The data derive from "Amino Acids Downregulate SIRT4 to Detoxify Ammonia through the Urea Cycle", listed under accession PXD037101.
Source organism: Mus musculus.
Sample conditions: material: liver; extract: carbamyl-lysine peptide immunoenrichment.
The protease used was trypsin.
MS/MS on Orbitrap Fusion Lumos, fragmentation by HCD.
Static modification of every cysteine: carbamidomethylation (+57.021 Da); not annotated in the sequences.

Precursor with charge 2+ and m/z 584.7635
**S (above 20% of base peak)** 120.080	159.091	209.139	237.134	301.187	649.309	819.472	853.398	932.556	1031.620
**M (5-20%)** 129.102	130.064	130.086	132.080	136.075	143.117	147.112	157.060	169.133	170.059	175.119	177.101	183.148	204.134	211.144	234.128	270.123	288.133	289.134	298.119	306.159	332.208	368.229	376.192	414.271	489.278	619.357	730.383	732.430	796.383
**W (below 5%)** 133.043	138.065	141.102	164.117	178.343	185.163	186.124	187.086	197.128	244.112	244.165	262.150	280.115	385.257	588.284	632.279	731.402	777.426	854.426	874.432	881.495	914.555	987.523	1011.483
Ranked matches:
* EWGFCLNSR, near certain, 99%
Chemical formula: C51H73N15O15S
Calculated monoisotopic mass: 1167.5131 Da
Error: -0.6 ppm
Share of listed intensity explained: 26%
Source protein: 3 beta-hydroxysteroid dehydrogenase/Delta 5-->4-isomerase type 3 (Hsd3b3, P26150)
Species: Mus musculus
Neutral mass: 1167.512 Da
Interpreted peaks: y7 = 853.398, y5 = 649.309, W immonium = 159.091, F immonium = 120.080, y4 = 489.278, y3 = 376.192, a2 = 288.133, y6 = 796.383, y1 = 175.119, b2-18 = 298.119, y2 = 262.150, C(cam) immonium = 133.043, y5-17 = 632.279